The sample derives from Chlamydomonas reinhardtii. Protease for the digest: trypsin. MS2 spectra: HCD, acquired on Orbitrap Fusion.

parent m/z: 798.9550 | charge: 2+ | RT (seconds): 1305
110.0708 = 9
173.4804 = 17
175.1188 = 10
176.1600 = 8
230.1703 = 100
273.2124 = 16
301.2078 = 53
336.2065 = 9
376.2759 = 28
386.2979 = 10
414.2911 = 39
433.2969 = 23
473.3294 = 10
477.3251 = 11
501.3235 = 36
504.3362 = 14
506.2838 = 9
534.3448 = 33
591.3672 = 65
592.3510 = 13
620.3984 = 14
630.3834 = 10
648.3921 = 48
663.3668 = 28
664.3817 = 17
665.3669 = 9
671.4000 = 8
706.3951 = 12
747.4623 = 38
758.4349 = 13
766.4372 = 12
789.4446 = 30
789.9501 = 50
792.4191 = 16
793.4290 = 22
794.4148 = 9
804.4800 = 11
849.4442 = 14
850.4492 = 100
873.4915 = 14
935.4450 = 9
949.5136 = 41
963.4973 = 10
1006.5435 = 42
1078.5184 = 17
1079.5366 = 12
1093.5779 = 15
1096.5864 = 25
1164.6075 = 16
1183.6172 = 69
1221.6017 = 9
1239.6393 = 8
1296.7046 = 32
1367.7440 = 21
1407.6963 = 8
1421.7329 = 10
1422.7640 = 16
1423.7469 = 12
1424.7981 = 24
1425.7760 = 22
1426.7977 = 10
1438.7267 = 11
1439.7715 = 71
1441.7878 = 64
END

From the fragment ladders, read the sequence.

Since the precursor at m/z 798.9550 has charge 2+, its neutral mass is 1595.895 Da.

Beginning at water plus a proton (19.018), read the y ions from the C-terminus:
y1 376.2759: +357.2581 = K(+229.16)
y2 433.2969: +57.0210 = G
y3 504.3362: +71.0393 = A
y4 591.3672: +87.0310 = S
y5 706.3951: +115.0279 = D
y6 793.4290: +87.0339 = S
y7 850.4492: +57.0202 = G
y8 949.5136: +99.0644 = V
y9 1096.5864: +147.0728 = F
y10 1183.6172: +87.0308 = S
y11 1296.7046: +113.0874 = L/I
What is left from the last y ion to MH+: 300.20 = A with the terminal +229.16

b-ion series, N-terminus onward, starting at 1.007 (a proton):
b1 301.2078: +300.2005 = A with the terminal +229.16
b2 414.2911: +113.0833 = L/I
b3 501.3235: +87.0324 = S
b4 648.3921: +147.0686 = F
b5 747.4623: +99.0702 = V
b6 804.4800: +57.0177 = G
b8 1006.5435: +202.0635 = a mass that would fit A + M, or D + S
b9 1093.5779: +87.0344 = S
b10 1164.6075: +71.0296 = A
Final b -> MH+ less water: 414.28 = a mass that would fit G + K(+229.16)

The spectrum matches [+229.1629]-AISFVGSDSAGK[+229.1629], whose calculated mass is 1595.892 Da. The ladders do not distinguish L from I.

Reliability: confident
Fragment assignments: whole tag (230.1703), a1 (273.2124), b1 (301.2078), y1 (376.2759), a2 (386.2979), b2 (414.2911), y2 (433.2969), a3 (473.3294), b3 (501.3235), y3 (504.3362), y4 (591.3672), a4 (620.3984), b4-H2O (630.3834), b4 (648.3921), y5 (706.3951), b5 (747.4623), parent-H2O++ (789.9501), y6 (793.4290), b6 (804.4800), y7 (850.4492), y8 (949.5136), b8 (1006.5435), b9 (1093.5779), y9 (1096.5864), b10 (1164.6075), y10 (1183.6172), y11 (1296.7046)